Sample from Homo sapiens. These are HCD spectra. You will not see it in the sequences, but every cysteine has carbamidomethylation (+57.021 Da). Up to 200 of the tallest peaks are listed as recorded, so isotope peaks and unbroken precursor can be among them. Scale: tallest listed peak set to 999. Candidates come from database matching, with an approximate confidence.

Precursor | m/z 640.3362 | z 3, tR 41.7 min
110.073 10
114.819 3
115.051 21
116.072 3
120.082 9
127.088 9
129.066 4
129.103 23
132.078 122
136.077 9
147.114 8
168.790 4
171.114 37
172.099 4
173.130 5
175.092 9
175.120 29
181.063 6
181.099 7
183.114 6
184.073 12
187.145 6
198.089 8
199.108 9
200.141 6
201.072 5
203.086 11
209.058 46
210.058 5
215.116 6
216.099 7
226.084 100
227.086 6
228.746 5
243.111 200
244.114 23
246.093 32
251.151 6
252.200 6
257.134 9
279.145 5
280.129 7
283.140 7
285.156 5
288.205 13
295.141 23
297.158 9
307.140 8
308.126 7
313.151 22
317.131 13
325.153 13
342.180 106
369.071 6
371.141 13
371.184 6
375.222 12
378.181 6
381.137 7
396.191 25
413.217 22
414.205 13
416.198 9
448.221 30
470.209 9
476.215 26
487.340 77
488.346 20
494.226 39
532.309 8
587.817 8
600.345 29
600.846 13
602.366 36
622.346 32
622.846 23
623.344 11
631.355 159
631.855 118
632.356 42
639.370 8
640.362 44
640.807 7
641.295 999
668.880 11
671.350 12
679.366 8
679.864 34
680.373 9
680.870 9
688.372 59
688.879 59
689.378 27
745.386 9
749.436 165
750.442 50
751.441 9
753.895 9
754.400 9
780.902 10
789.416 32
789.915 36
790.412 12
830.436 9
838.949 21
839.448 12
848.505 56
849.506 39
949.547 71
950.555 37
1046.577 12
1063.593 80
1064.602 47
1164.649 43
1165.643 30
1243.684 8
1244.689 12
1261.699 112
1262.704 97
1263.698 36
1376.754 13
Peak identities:
F immonium 120.082
int. VA 171.114
int. AM-CO 175.092
int. PT-H2O 181.099
int. TN-H2O 198.089
int. PT 199.108
y3-NH3++ 200.141
int. AM 203.086
a2 215.116
int. TN 216.099
b2-NH3 226.084
b2-NH3 iso1 227.086
b2 243.111
b2 iso1 244.114
int. MN 246.093
y2 288.205
int. NPT-H2O 295.141
int. NPT 313.151
int. AMN 317.131
b3-NH3 325.153
b3 342.180
y6++ 375.222
b4-NH3 396.191
b4 413.217
int. VAMN 416.198
y4 487.340
y4 iso1 488.346
y5 602.366
y11-H2O++ 622.346
y11-H2O++ iso1 622.846
y11-H2O++ iso2 623.344
y11++ 631.355
y11++ iso1 631.855
y11++ iso2 632.356
y12-H2O++ 679.366
y12-NH3++ 679.864
y12++ 688.372
y12++ iso1 688.879
y12++ iso2 689.378
y13-NH3++ 745.386
y6 749.436
y6 iso1 750.442
y6 iso2 751.441
y13++ 753.895
y13++ iso1 754.400
y14-NH3++ 780.902
y14++ 789.416
y14++ iso1 789.915
y14++ iso2 790.412
y15-NH3++ 830.436
y15++ 838.949
y15++ iso1 839.448
y7 848.505
y7 iso1 849.506
y8 949.547
y8 iso1 950.555
y9-NH3 1046.577
y9 1063.593
y9 iso1 1064.602
y10 1164.649
y10 iso1 1165.643
y11-H2O 1243.684
y11 1261.699
y11 iso1 1262.704
y11 iso2 1263.698
Assignment: NQVAMNPTNTVFDAKRL
Probability: 99%
Modifications: none | Source protein: Heat shock cognate 71 kDa protein (HSPA8, P11142) | Observed mass: 1917.987 Da | Order taken from the database: N1-Q2, A14-K15, R16-L17